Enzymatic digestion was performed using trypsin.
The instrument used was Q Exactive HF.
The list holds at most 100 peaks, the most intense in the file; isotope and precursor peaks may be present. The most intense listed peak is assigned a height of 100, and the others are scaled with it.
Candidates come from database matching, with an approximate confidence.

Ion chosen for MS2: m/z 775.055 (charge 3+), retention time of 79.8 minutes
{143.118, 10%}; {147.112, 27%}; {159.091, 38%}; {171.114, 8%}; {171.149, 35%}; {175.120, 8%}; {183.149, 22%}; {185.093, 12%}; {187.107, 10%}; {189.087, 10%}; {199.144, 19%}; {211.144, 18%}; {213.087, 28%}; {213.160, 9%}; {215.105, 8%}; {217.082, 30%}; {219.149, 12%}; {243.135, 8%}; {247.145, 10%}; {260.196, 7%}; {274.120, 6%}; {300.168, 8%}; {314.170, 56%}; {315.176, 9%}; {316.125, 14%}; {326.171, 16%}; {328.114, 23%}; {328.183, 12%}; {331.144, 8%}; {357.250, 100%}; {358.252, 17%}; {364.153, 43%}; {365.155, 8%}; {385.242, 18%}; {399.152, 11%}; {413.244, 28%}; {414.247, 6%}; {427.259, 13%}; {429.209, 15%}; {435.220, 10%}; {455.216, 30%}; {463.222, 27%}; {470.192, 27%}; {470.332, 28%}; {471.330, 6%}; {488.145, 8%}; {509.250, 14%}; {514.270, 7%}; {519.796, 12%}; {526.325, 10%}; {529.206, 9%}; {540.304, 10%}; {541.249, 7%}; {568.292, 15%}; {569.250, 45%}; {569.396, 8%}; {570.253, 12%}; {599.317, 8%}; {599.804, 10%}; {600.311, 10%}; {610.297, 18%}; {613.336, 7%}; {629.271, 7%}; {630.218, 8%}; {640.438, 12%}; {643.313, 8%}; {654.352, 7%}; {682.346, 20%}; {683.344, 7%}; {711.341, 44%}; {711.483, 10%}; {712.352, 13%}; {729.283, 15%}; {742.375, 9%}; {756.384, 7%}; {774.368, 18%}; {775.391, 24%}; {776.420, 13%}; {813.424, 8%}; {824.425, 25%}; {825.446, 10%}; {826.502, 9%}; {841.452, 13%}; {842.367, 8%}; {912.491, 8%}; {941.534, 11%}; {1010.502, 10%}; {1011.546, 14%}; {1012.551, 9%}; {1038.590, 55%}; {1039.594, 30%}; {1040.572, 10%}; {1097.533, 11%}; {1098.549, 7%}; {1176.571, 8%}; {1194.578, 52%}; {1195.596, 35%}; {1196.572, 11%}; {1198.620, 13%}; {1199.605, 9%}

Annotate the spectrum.
159.091 -> imm W | 175.120 -> y1 | 189.087 -> a2 | 217.082 -> b2 | 326.171 -> int PDL | 364.153 -> b3 | 365.155 -> b3+i | 455.216 -> int PDLE | 463.222 -> b4 | 509.250 -> y4 | 610.297 -> y5 | 654.352 -> y11^2 | 711.341 -> y6 | 824.425 -> y7 | 1010.502 -> y8 | 1097.533 -> y9 | 1176.571 -> y10-18 | 1194.578 -> y10

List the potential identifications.
SEFVVPDLELPSWLTTGNYR (very likely)